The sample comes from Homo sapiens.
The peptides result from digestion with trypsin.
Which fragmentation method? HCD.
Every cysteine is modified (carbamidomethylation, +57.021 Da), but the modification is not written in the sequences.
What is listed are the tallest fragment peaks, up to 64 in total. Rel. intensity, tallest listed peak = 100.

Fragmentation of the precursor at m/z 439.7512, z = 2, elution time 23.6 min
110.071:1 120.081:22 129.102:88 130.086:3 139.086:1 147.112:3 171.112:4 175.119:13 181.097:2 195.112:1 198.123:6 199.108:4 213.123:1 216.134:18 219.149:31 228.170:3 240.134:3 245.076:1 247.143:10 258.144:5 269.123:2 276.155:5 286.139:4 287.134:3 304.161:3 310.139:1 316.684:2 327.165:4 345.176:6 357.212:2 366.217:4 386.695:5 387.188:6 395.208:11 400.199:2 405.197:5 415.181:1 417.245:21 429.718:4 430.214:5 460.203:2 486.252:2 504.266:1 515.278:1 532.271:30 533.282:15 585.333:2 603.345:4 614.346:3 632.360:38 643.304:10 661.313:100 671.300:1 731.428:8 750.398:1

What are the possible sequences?
FVVKEEK, near certain

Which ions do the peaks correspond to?
immonium F 120.08
y1-18 129.10
y1-17 130.09
y1 147.11
a2 219.15
b2 247.14
y2-18 258.14
y2 276.16
y5(2+) 316.68
y6-18(2+) 357.21
y6(2+) 366.22
y3-18 387.19
y3 405.20
int. VKEE 486.25
y4-18 515.28
b5-18 585.33
b5 603.35
y5-18 614.35
y5 632.36
y6 731.43

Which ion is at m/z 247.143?
m/z 247.143, ion b2, the first 2 residues (FV), charge 1+.

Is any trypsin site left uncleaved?
missed=1; after K4.